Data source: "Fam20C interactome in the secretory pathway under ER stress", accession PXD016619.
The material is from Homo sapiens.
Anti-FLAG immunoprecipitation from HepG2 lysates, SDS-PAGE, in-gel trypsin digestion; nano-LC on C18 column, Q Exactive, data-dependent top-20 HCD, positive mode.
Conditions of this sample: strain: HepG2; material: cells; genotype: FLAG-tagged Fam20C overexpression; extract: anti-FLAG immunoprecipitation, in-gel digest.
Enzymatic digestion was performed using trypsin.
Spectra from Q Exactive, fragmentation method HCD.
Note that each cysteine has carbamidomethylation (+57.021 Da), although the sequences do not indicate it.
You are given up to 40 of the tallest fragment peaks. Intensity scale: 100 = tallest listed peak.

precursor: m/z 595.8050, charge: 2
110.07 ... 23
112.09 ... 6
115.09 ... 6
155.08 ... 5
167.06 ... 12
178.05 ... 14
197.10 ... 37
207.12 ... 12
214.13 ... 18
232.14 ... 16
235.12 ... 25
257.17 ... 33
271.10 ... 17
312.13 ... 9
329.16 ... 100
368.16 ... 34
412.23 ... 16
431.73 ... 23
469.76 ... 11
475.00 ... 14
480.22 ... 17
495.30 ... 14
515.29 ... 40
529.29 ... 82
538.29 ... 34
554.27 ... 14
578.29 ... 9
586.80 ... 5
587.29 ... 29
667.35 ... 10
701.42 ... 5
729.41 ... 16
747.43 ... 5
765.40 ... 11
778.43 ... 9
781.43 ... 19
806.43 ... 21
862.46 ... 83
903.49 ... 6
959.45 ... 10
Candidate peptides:
1. GRDPGALRPHD (very high)
Molecular formula: C49H79N19O16; Explained intensity: 69%; Bond coverage: 8 of 10; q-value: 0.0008; Protein: Extracellular serine/threonine protein kinase FAM20C (FAM20C, Q8IXL6); Location: 123-133; Organism: Homo sapiens; Neutral mass: 1189.595 Da; Specificity: one end was not made by the enzyme
Matched peaks:
110.07 ... 23 (imm(H))
112.09 ... 6 (imm(R-NH3))
115.09 ... 6 (none)
155.08 ... 5 (internal-PG)
167.06 ... 12 (none)
178.05 ... 14 (none)
197.10 ... 37 (b2-NH3)
207.12 ... 12 (internal-PH-CO)
214.13 ... 18 (b2)
232.14 ... 16 (none)
235.12 ... 25 (internal-PH)
257.17 ... 33 (none)
271.10 ... 17 (y2)
312.13 ... 9 (b3-NH3)
329.16 ... 100 (b3)
368.16 ... 34 (y3)
412.23 ... 16 (b8^2+)
431.73 ... 23 (y8^2+)
469.76 ... 11 (none)
475.00 ... 14 (none)
480.22 ... 17 (none)
495.30 ... 14 (internal-PGALR)
515.29 ... 40 (none)
529.29 ... 82 (b10^2+)
538.29 ... 34 (none)
554.27 ... 14 (b6)
578.29 ... 9 (none)
586.80 ... 5 (parent-H2O^2+)
587.29 ... 29 (parent-NH3^2+)
667.35 ... 10 (b7)
701.42 ... 5 (none)
729.41 ... 16 (none)
747.43 ... 5 (none)
765.40 ... 11 (y7)
778.43 ... 9 (none)
781.43 ... 19 (none)
806.43 ... 21 (b8-NH3)
862.46 ... 83 (y8)
903.49 ... 6 (b9-NH3)
959.45 ... 10 (none)